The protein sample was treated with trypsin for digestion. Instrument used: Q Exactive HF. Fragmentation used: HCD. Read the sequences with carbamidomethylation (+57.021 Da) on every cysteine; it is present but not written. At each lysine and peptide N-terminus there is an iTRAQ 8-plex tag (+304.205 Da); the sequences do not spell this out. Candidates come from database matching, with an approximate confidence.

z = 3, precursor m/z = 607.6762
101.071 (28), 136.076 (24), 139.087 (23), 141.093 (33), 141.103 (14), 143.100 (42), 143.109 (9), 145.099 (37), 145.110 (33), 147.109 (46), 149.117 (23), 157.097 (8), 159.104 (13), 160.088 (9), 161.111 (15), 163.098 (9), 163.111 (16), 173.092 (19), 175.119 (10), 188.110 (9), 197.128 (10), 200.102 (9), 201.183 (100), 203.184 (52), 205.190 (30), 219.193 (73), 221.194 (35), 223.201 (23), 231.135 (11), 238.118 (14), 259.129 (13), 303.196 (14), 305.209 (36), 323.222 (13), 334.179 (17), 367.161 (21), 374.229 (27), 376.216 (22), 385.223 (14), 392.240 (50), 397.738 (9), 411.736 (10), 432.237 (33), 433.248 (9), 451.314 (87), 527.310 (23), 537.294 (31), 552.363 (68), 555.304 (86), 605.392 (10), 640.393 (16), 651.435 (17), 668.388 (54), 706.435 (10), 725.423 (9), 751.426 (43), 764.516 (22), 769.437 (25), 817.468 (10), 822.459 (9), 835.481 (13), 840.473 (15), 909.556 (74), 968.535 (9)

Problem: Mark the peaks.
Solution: 451.314 (y1); 552.363 (y2); 392.240 (b1); 555.304 (b2); 668.388 (b3); 769.437 (b4); 840.473 (b5); 968.535 (b6); 605.392 (y3-H2O); 303.196 (y3-H2O 2+); 706.435 (y4-H2O); 835.481 (y5-H2O); 537.294 (b2-H2O); 751.426 (b4-H2O); 822.459 (b5-H2O); 527.310 (a2); 640.393 (a3); 101.071 (imm Q); 136.076 (imm Y); 305.209 (cleaved tag)

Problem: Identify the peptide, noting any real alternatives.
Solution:
  SYLTAQETATK [firm, 99%]

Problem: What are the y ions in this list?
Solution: y1 and y2.

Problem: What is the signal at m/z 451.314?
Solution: The peak at m/z 451.314 belongs to y1, i.e. the last residue (K), charge 1+.

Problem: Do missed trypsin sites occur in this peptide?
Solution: None present.